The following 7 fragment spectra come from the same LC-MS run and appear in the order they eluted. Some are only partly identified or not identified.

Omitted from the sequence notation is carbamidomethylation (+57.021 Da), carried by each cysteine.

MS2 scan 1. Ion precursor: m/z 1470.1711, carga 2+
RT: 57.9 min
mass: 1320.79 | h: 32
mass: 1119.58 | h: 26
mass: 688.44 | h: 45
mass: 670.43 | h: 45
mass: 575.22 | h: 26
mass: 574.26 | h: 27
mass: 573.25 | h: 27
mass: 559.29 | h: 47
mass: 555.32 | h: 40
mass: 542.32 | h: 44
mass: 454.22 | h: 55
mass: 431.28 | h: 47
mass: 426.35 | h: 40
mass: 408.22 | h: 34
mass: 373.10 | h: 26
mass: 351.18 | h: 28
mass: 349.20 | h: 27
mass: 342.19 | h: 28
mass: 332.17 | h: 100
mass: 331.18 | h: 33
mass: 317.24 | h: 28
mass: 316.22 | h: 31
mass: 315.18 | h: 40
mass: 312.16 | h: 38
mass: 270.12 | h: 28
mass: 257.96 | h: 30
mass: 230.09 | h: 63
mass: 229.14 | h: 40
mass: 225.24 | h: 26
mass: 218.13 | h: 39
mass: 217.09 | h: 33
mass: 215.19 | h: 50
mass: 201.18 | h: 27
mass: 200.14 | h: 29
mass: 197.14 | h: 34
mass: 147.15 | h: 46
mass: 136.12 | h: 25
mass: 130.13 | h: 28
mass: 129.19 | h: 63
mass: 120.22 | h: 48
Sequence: EIGN(+0.98)GFSELNDAEDQAERFQEQVNAK
ID confidence: 0.60
Lower-ranked matches: EIGNGFSELN(+0.98)DAEDQAERFQEQVNAK (0.15); EIGNGFSELNDAEDQ(+0.98)AERFQEQVNAK (0.05)
Measured neutral mass: 2938.328 Da
Interpreted peaks (top candidate):
mass: 1320.79 | h: 32 | id: y23++
mass: 1119.58 | h: 26 | id: y9
mass: 688.44 | h: 45 | id: y6
mass: 670.43 | h: 45 | id: ?
mass: 575.22 | h: 26 | id: ?
mass: 574.26 | h: 27 | id: ?
mass: 573.25 | h: 27 | id: ?
mass: 559.29 | h: 47 | id: y5
mass: 555.32 | h: 40 | id: ?
mass: 542.32 | h: 44 | id: y5-NH3
mass: 454.22 | h: 55 | id: b5-H2O
mass: 431.28 | h: 47 | id: y4
mass: 426.35 | h: 40 | id: ?
mass: 408.22 | h: 34 | id: ?
mass: 373.10 | h: 26 | id: ?
mass: 351.18 | h: 28 | id: ?
mass: 349.20 | h: 27 | id: ?
mass: 342.19 | h: 28 | id: ?
mass: 332.17 | h: 100 | id: y3
mass: 331.18 | h: 33 | id: ?
mass: 317.24 | h: 28 | id: ?
mass: 316.22 | h: 31 | id: ?
mass: 315.18 | h: 40 | id: y3-NH3
mass: 312.16 | h: 38 | id: ?
mass: 270.12 | h: 28 | id: ?
mass: 257.96 | h: 30 | id: ?
mass: 230.09 | h: 63 | id: ?
mass: 229.14 | h: 40 | id: ?
mass: 225.24 | h: 26 | id: b2-H2O
mass: 218.13 | h: 39 | id: y2
mass: 217.09 | h: 33 | id: ?
mass: 215.19 | h: 50 | id: a2
mass: 201.18 | h: 27 | id: ?
mass: 200.14 | h: 29 | id: y2-H2O
mass: 197.14 | h: 34 | id: ?
mass: 147.15 | h: 46 | id: y1
mass: 136.12 | h: 25 | id: ?
mass: 130.13 | h: 28 | id: ?
mass: 129.19 | h: 63 | id: y1-H2O
mass: 120.22 | h: 48 | id: F immonium

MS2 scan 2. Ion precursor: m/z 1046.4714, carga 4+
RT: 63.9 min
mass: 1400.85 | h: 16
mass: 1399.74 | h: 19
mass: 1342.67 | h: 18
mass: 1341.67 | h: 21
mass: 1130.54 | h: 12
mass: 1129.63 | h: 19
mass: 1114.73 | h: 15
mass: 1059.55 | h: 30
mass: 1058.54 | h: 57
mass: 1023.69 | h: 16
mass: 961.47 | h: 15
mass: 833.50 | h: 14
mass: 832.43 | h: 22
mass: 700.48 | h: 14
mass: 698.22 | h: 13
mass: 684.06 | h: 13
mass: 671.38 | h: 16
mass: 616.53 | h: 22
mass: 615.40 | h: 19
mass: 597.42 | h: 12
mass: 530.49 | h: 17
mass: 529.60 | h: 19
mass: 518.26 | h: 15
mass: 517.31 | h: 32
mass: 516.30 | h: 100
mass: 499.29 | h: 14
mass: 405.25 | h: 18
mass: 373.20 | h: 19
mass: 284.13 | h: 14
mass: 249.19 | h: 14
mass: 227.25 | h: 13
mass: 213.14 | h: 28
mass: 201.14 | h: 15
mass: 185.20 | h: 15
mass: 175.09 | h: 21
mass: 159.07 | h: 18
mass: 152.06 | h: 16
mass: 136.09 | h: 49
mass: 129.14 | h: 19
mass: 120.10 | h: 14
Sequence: VTGDKNPDYTGTYVFTNDFAALM(+15.99)SDTPDAPESNDPLMR with an M+1 precursor
ID confidence: 0.80
Lower-ranked matches: VTGDKNPDYTGTYVFTN(+0.98)DFAALM(+15.99)SDTPDAPESNDPLMR (0.05)
From protein: Galactose-1-phosphate uridylyltransferase (galT, A0A9Q7EEE9)
Protein's organism: Escherichia coli
Measured neutral mass: 4181.856 Da (M+1 peak)
Interpreted peaks (top candidate):
mass: 1400.85 | h: 16 | id: ?
mass: 1399.74 | h: 19 | id: ?
mass: 1342.67 | h: 18 | id: y12 isotope
mass: 1341.67 | h: 21 | id: y12
mass: 1130.54 | h: 12 | id: ?
mass: 1129.63 | h: 19 | id: y10
mass: 1114.73 | h: 15 | id: ?
mass: 1059.55 | h: 30 | id: y9 isotope
mass: 1058.54 | h: 57 | id: y9
mass: 1023.69 | h: 16 | id: ?
mass: 961.47 | h: 15 | id: y8
mass: 833.50 | h: 14 | id: y7 isotope
mass: 832.43 | h: 22 | id: y7
mass: 700.48 | h: 14 | id: ?
mass: 698.22 | h: 13 | id: ?
mass: 684.06 | h: 13 | id: ?
mass: 671.38 | h: 16 | id: y12++
mass: 616.53 | h: 22 | id: ?
mass: 615.40 | h: 19 | id: b6
mass: 597.42 | h: 12 | id: b6-H2O
mass: 530.49 | h: 17 | id: ?
mass: 529.60 | h: 19 | id: ?
mass: 518.26 | h: 15 | id: ?
mass: 517.31 | h: 32 | id: y4 isotope
mass: 516.30 | h: 100 | id: y4
mass: 499.29 | h: 14 | id: y4-NH3
mass: 405.25 | h: 18 | id: ?
mass: 373.20 | h: 19 | id: b4
mass: 284.13 | h: 14 | id: ?
mass: 249.19 | h: 14 | id: ?
mass: 227.25 | h: 13 | id: ?
mass: 213.14 | h: 28 | id: ?
mass: 201.14 | h: 15 | id: b2
mass: 185.20 | h: 15 | id: ?
mass: 175.09 | h: 21 | id: y1
mass: 159.07 | h: 18 | id: ?
mass: 152.06 | h: 16 | id: ?
mass: 136.09 | h: 49 | id: Y immonium
mass: 129.14 | h: 19 | id: ?
mass: 120.10 | h: 14 | id: F immonium

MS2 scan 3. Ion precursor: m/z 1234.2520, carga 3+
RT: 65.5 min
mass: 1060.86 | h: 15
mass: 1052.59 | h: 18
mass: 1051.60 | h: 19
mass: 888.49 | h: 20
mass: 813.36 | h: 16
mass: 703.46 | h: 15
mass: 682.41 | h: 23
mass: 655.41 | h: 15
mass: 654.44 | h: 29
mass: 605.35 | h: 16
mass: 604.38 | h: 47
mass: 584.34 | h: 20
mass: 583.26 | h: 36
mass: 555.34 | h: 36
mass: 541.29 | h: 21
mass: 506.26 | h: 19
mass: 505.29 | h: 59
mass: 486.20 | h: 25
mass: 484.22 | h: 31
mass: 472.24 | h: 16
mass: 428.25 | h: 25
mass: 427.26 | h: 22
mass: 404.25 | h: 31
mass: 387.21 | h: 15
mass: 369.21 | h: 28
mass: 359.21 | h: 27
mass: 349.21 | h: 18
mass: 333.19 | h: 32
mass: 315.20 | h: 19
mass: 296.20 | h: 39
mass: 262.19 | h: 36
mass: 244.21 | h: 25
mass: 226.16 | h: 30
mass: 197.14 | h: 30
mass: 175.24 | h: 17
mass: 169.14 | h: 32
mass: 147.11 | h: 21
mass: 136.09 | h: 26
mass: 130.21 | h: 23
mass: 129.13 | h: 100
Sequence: CDKPVVMVGAMRPSTSMSADGPFN(+0.98)LYNAVVTAADK
ID confidence: 0.50
Lower-ranked matches: CDKPVVMVGAMRPSTSMSADGPFNLYNAVVTAADK with an M+1 precursor (0.10); CDKPVVMVGAMR(+0.98)PSTSMSADGPFNLYNAVVTAADK (0.05)
Measured neutral mass: 3699.734 Da
Interpreted peaks (top candidate):
mass: 1060.86 | h: 15 | id: ?
mass: 1052.59 | h: 18 | id: ?
mass: 1051.60 | h: 19 | id: y10
mass: 888.49 | h: 20 | id: y9
mass: 813.36 | h: 16 | id: b7-NH3
mass: 703.46 | h: 15 | id: y7
mass: 682.41 | h: 23 | id: b6-NH3
mass: 655.41 | h: 15 | id: ?
mass: 654.44 | h: 29 | id: ?
mass: 605.35 | h: 16 | id: y6 isotope
mass: 604.38 | h: 47 | id: y6
mass: 584.34 | h: 20 | id: ?
mass: 583.26 | h: 36 | id: b5-NH3 or y11++
mass: 555.34 | h: 36 | id: ?
mass: 541.29 | h: 21 | id: ?
mass: 506.26 | h: 19 | id: y5 isotope
mass: 505.29 | h: 59 | id: y5
mass: 486.20 | h: 25 | id: ?
mass: 484.22 | h: 31 | id: b4-NH3
mass: 472.24 | h: 16 | id: ?
mass: 428.25 | h: 25 | id: ?
mass: 427.26 | h: 22 | id: ?
mass: 404.25 | h: 31 | id: y4
mass: 387.21 | h: 15 | id: b3-NH3 or y4-NH3
mass: 369.21 | h: 28 | id: ?
mass: 359.21 | h: 27 | id: ?
mass: 349.21 | h: 18 | id: ?
mass: 333.19 | h: 32 | id: y3
mass: 315.20 | h: 19 | id: y3-H2O
mass: 296.20 | h: 39 | id: ?
mass: 262.19 | h: 36 | id: y2
mass: 244.21 | h: 25 | id: y2-H2O or y5-H2O++
mass: 226.16 | h: 30 | id: ?
mass: 197.14 | h: 30 | id: ?
mass: 175.24 | h: 17 | id: ?
mass: 169.14 | h: 32 | id: ?
mass: 147.11 | h: 21 | id: y1
mass: 136.09 | h: 26 | id: Y immonium
mass: 130.21 | h: 23 | id: ?
mass: 129.13 | h: 100 | id: y1-H2O

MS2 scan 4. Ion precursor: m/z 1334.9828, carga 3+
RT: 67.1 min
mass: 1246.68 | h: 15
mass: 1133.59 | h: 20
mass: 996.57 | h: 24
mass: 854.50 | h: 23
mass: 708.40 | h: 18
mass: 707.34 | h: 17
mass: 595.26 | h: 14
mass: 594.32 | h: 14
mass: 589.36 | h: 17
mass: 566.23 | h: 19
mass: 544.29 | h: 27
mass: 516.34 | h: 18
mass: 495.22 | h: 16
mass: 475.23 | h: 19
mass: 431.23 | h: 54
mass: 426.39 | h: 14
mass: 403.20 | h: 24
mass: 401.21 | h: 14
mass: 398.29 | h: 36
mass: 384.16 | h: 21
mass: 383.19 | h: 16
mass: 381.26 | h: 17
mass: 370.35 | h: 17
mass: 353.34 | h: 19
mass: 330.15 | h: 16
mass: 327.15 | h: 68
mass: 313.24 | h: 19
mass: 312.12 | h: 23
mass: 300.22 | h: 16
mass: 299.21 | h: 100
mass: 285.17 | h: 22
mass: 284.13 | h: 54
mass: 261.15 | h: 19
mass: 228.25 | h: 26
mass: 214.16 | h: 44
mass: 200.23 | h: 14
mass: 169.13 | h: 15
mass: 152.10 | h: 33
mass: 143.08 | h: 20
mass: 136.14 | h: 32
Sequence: VGGIVANNTYPADFIYQNMMIESNIIHAAHQNDVNK with an M+1 precursor
ID confidence: 0.75
Lower-ranked matches: n/a
Measured neutral mass: 4001.927 Da (M+1 peak)
Interpreted peaks:
mass: 1246.68 | h: 15 | id: y11
mass: 1133.59 | h: 20 | id: y10
mass: 996.57 | h: 24 | id: y9
mass: 854.50 | h: 23 | id: y7
mass: 708.40 | h: 18 | id: b8-NH3
mass: 707.34 | h: 17 | id: b8-H2O
mass: 595.26 | h: 14 | id: ?
mass: 594.32 | h: 14 | id: b7-NH3
mass: 589.36 | h: 17 | id: y5
mass: 566.23 | h: 19 | id: ?
mass: 544.29 | h: 27 | id: ?
mass: 516.34 | h: 18 | id: ?
mass: 495.22 | h: 16 | id: ?
mass: 475.23 | h: 19 | id: y4
mass: 431.23 | h: 54 | id: ?
mass: 426.39 | h: 14 | id: b5
mass: 403.20 | h: 24 | id: ?
mass: 401.21 | h: 14 | id: ?
mass: 398.29 | h: 36 | id: a5
mass: 384.16 | h: 21 | id: ?
mass: 383.19 | h: 16 | id: ?
mass: 381.26 | h: 17 | id: ?
mass: 370.35 | h: 17 | id: ?
mass: 353.34 | h: 19 | id: ?
mass: 330.15 | h: 16 | id: ?
mass: 327.15 | h: 68 | id: b4
mass: 313.24 | h: 19 | id: ?
mass: 312.12 | h: 23 | id: ?
mass: 300.22 | h: 16 | id: ?
mass: 299.21 | h: 100 | id: a4
mass: 285.17 | h: 22 | id: ?
mass: 284.13 | h: 54 | id: ?
mass: 261.15 | h: 19 | id: y2
mass: 228.25 | h: 26 | id: ?
mass: 214.16 | h: 44 | id: b3
mass: 200.23 | h: 14 | id: ?
mass: 169.13 | h: 15 | id: ?
mass: 152.10 | h: 33 | id: ?
mass: 143.08 | h: 20 | id: ?
mass: 136.14 | h: 32 | id: Y immonium

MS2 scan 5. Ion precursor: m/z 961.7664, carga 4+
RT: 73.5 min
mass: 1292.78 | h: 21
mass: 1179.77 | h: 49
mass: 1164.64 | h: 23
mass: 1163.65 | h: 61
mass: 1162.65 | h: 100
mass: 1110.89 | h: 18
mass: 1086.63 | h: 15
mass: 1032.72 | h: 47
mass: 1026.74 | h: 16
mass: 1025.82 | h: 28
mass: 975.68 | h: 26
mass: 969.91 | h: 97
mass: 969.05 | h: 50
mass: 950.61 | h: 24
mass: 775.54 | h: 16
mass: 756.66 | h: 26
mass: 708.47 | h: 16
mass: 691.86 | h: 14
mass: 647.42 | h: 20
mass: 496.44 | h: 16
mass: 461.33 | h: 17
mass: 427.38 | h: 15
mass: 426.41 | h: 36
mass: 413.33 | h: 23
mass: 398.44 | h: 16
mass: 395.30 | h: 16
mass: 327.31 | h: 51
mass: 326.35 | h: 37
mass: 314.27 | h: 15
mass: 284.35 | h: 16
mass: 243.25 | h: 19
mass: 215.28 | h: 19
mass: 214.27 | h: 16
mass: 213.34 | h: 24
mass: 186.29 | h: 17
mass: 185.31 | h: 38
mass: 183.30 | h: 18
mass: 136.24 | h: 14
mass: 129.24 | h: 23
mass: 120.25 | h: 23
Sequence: VINVIN(+0.98)GKTDTLLEIAVLPLDSYAKPDIEANYQGR
ID confidence: 0.40
Lower-ranked matches: n/a
Measured neutral mass: 3843.036 Da
Interpreted peaks:
mass: 1292.78 | h: 21 | id: ?
mass: 1179.77 | h: 49 | id: ?
mass: 1164.64 | h: 23 | id: ?
mass: 1163.65 | h: 61 | id: y10 isotope
mass: 1162.65 | h: 100 | id: y10
mass: 1110.89 | h: 18 | id: y20++
mass: 1086.63 | h: 15 | id: ?
mass: 1032.72 | h: 47 | id: ?
mass: 1026.74 | h: 16 | id: ?
mass: 1025.82 | h: 28 | id: y18++
mass: 975.68 | h: 26 | id: ?
mass: 969.91 | h: 97 | id: ?
mass: 969.05 | h: 50 | id: y17++
mass: 950.61 | h: 24 | id: y8
mass: 775.54 | h: 16 | id: ?
mass: 756.66 | h: 26 | id: b14++
mass: 708.47 | h: 16 | id: y6
mass: 691.86 | h: 14 | id: ?
mass: 647.42 | h: 20 | id: ?
mass: 496.44 | h: 16 | id: ?
mass: 461.33 | h: 17 | id: ?
mass: 427.38 | h: 15 | id: ?
mass: 426.41 | h: 36 | id: b4
mass: 413.33 | h: 23 | id: ?
mass: 398.44 | h: 16 | id: a4
mass: 395.30 | h: 16 | id: ?
mass: 327.31 | h: 51 | id: b3
mass: 326.35 | h: 37 | id: ?
mass: 314.27 | h: 15 | id: ?
mass: 284.35 | h: 16 | id: ?
mass: 243.25 | h: 19 | id: ?
mass: 215.28 | h: 19 | id: y2-NH3
mass: 214.27 | h: 16 | id: ?
mass: 213.34 | h: 24 | id: b2
mass: 186.29 | h: 17 | id: ?
mass: 185.31 | h: 38 | id: a2
mass: 183.30 | h: 18 | id: ?
mass: 136.24 | h: 14 | id: Y immonium
mass: 129.24 | h: 23 | id: ?
mass: 120.25 | h: 23 | id: ?

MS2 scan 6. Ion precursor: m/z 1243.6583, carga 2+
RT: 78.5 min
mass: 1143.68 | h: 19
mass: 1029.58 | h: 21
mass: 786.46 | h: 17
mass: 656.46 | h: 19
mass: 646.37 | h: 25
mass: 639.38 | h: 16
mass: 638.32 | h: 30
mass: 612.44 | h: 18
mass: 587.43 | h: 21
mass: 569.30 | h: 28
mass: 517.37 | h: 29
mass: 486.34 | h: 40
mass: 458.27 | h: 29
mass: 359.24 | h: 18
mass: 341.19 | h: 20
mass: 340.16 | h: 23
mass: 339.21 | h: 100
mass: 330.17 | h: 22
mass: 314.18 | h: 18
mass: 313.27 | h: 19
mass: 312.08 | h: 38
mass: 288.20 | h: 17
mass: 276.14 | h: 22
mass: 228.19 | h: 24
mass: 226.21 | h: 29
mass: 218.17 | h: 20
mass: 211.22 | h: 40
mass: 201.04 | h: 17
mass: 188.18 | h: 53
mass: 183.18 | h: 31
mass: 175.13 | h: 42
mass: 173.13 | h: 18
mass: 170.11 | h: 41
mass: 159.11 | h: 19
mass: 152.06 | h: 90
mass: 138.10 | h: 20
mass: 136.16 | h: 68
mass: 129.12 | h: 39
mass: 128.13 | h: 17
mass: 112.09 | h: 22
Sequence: (+26.02)-LAQFTSLQADLENGVNLEQTIR
ID confidence: 0.90
Lower-ranked matches: n/a
Intensity explained: 42%
From protein: Formate acetyltransferase 1 (pflB, P09373)
Protein's organism: Escherichia coli
Measured neutral mass: 2485.302 Da
Order not fixed by the main ion series: L1-A2, S6-Q8, A9-E12, G14-L17, Q19-T20
Interpreted peaks:
mass: 1143.68 | h: 19 | id: y10
mass: 1029.58 | h: 21 | id: y9
mass: 786.46 | h: 17 | id: y14++
mass: 656.46 | h: 19 | id: b6-H2O
mass: 646.37 | h: 25 | id: y5
mass: 639.38 | h: 16 | id: ?
mass: 638.32 | h: 30 | id: ?
mass: 612.44 | h: 18 | id: ?
mass: 587.43 | h: 21 | id: b5
mass: 569.30 | h: 28 | id: b5-H2O
mass: 517.37 | h: 29 | id: y4
mass: 486.34 | h: 40 | id: b4
mass: 458.27 | h: 29 | id: a4
mass: 359.24 | h: 18 | id: ?
mass: 341.19 | h: 20 | id: ?
mass: 340.16 | h: 23 | id: ?
mass: 339.21 | h: 100 | id: b3
mass: 330.17 | h: 22 | id: ?
mass: 314.18 | h: 18 | id: ?
mass: 313.27 | h: 19 | id: ?
mass: 312.08 | h: 38 | id: ?
mass: 288.20 | h: 17 | id: y2
mass: 276.14 | h: 22 | id: ?
mass: 228.19 | h: 24 | id: ?
mass: 226.21 | h: 29 | id: ?
mass: 218.17 | h: 20 | id: ?
mass: 211.22 | h: 40 | id: b2
mass: 201.04 | h: 17 | id: ?
mass: 188.18 | h: 53 | id: ?
mass: 183.18 | h: 31 | id: a2
mass: 175.13 | h: 42 | id: y1
mass: 173.13 | h: 18 | id: ?
mass: 170.11 | h: 41 | id: ?
mass: 159.11 | h: 19 | id: ?
mass: 152.06 | h: 90 | id: ?
mass: 138.10 | h: 20 | id: ?
mass: 136.16 | h: 68 | id: ?
mass: 129.12 | h: 39 | id: ?
mass: 128.13 | h: 17 | id: ?
mass: 112.09 | h: 22 | id: a1

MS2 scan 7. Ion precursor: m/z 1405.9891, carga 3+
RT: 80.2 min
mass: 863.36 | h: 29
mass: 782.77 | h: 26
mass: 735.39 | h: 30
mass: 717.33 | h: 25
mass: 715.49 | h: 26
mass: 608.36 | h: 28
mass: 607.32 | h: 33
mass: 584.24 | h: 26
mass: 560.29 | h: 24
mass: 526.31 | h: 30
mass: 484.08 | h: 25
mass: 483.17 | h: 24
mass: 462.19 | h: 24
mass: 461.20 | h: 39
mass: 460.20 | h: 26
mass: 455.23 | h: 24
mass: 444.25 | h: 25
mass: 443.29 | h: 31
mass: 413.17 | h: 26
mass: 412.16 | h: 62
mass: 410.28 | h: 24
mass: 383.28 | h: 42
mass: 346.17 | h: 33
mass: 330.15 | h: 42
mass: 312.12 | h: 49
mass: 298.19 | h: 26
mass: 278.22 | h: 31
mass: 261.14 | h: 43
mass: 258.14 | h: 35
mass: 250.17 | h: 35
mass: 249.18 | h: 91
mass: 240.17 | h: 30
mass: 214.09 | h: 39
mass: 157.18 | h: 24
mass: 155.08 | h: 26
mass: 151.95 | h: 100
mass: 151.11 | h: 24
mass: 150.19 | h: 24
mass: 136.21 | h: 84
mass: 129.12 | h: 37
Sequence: TM(+15.99)YATLEEAIDAAREEFLADNPGIDAEDANVQQFNAQK with an M+1 precursor
ID confidence: 0.55
Lower-ranked matches: n/a
Measured neutral mass: 4214.945 Da (M+1 peak)
Interpreted peaks:
mass: 863.36 | h: 29 | id: y7
mass: 782.77 | h: 26 | id: ?
mass: 735.39 | h: 30 | id: y6
mass: 717.33 | h: 25 | id: y6-H2O
mass: 715.49 | h: 26 | id: ?
mass: 608.36 | h: 28 | id: ?
mass: 607.32 | h: 33 | id: y5
mass: 584.24 | h: 26 | id: b5
mass: 560.29 | h: 24 | id: ?
mass: 526.31 | h: 30 | id: ?
mass: 484.08 | h: 25 | id: ?
mass: 483.17 | h: 24 | id: b4
mass: 462.19 | h: 24 | id: ?
mass: 461.20 | h: 39 | id: ?
mass: 460.20 | h: 26 | id: y4
mass: 455.23 | h: 24 | id: a4
mass: 444.25 | h: 25 | id: ?
mass: 443.29 | h: 31 | id: ?
mass: 413.17 | h: 26 | id: ?
mass: 412.16 | h: 62 | id: b3
mass: 410.28 | h: 24 | id: ?
mass: 383.28 | h: 42 | id: ?
mass: 346.17 | h: 33 | id: y3
mass: 330.15 | h: 42 | id: ?
mass: 312.12 | h: 49 | id: ?
mass: 298.19 | h: 26 | id: ?
mass: 278.22 | h: 31 | id: ?
mass: 261.14 | h: 43 | id: ?
mass: 258.14 | h: 35 | id: ?
mass: 250.17 | h: 35 | id: ?
mass: 249.18 | h: 91 | id: b2
mass: 240.17 | h: 30 | id: ?
mass: 214.09 | h: 39 | id: ?
mass: 157.18 | h: 24 | id: ?
mass: 155.08 | h: 26 | id: ?
mass: 151.95 | h: 100 | id: ?
mass: 151.11 | h: 24 | id: ?
mass: 150.19 | h: 24 | id: ?
mass: 136.21 | h: 84 | id: Y immonium
mass: 129.12 | h: 37 | id: y1-H2O

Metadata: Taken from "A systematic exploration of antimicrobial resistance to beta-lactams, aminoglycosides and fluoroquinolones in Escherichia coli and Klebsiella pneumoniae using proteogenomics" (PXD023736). Taxonomy: Escherichia coli. Overnight Mueller-Hinton II broth cultures pelleted; lysis in deoxycholate buffer with heat and sonication, reduction, alkylation, acetone precipitation, trypsin digestion; nano-LC C18 90-min gradient, Orbitrap Fusion Lumos DDA, HCD with ion trap MS/MS. Experimental condition: material: cell pellet; medium: Mueller-Hinton II broth; time: overnight culture. Protein digestion was performed with trypsin. Precursors were fragmented using HCD; instrument: Orbitrap Fusion Lumos. Fragments were measured at unit resolution, so match them within 0.5 m/z.